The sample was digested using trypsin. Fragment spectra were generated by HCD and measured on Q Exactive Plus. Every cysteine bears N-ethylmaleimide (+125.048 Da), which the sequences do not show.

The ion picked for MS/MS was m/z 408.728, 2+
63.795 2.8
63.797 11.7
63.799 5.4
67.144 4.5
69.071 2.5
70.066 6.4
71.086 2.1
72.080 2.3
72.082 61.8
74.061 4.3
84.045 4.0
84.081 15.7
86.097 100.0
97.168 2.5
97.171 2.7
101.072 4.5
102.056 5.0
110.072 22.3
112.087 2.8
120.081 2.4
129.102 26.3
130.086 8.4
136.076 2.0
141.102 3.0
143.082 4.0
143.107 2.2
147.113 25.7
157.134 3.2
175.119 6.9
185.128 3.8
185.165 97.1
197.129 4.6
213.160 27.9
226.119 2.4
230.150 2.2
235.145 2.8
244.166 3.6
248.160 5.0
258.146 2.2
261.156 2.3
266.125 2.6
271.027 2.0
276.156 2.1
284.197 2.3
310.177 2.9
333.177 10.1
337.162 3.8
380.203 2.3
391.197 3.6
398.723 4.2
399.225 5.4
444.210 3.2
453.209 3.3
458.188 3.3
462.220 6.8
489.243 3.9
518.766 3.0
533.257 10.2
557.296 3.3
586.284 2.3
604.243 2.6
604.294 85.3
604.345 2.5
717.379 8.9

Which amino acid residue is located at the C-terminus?
K, that is, lysine.

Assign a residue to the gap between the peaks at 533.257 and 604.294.
Spacing 71.037 -> alanine (A), residue mass 71.037.

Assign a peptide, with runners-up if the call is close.
VIAAEGEK (confidence 0.99)

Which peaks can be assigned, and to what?
86.097  imm(L/I)
185.165  a2
604.294  y6
72.082  imm(V)
213.160  b2
129.102  y1-H2O
147.113  y1
84.081  imm(K-NH3)
533.257  y5
333.177  y3
717.379  y7
130.086  y1-NH3
462.220  y4
102.056  imm(E)
143.082  internal AA
84.045  imm(E-H2O)
185.128  internal IA
444.210  y4-H2O
157.134  internal IA-CO
284.197  b3
586.284  y6-H2O
258.146  y2-H2O
276.156  y2

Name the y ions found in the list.
y1, y2, y3, y4, y5, y6 and y7.

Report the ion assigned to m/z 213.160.
At m/z 213.160: b2, corresponding to the first 2 residues (VI), charge 1+.

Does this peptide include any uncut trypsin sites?
No site was missed.

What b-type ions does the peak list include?
b2 and b3.